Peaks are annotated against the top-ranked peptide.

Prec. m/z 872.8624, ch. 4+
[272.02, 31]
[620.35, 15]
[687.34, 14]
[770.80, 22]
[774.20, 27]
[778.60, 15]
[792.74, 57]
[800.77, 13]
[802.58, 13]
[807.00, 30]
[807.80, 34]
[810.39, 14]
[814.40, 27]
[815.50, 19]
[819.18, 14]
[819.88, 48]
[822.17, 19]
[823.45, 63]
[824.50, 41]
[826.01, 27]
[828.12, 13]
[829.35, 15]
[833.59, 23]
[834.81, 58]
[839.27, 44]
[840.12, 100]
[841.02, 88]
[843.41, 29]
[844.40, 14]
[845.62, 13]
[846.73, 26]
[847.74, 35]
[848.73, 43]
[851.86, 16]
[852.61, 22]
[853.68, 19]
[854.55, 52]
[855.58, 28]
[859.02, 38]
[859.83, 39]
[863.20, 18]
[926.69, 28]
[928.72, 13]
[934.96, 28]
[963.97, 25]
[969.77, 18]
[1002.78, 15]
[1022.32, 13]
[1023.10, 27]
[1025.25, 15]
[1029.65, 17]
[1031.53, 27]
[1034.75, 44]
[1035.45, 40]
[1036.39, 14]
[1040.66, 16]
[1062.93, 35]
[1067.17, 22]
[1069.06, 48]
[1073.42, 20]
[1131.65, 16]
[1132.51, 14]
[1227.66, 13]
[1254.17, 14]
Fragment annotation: 1069.06: y29^3+ | 848.73: precursor-H3PO4^4+ | 272.02: y2 | 926.69: b10 or y25^3+ | 1131.65: y19^2+ | 687.34: y6 | 1227.66: b13
Putative peptide: NGILAIEGTGSDVDDDM[Oxidation]S[Phospho]GDEKQDNESNVDPR (0.40) / NGILAIEGTGSDVDDDM[Oxidation]SGDEKQDNES[Phospho]NVDPR (0.25) / NGILAIEGTGS[Phospho]DVDDDM[Oxidation]SGDEKQDNESNVDPR (0.20) / another sequence or form (0.15)
The site of the modification is ambiguous.
From protein: Ubiquitin carboxyl-terminal hydrolase 9X (Usp9x, P70398)
Location: 1583-1614
Protein's organism: Mus musculus

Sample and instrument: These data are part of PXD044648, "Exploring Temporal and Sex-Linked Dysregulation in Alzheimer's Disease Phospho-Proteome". The material is from Mus musculus. Sample details: material: hippocampus; time: 9 months of age; extract: TiO2-enriched phosphopeptides. Protease: trypsin. Instrument and fragmentation method: LTQ Orbitrap Elite, CID. Fragments were measured at unit resolution, so match them within 0.5 m/z.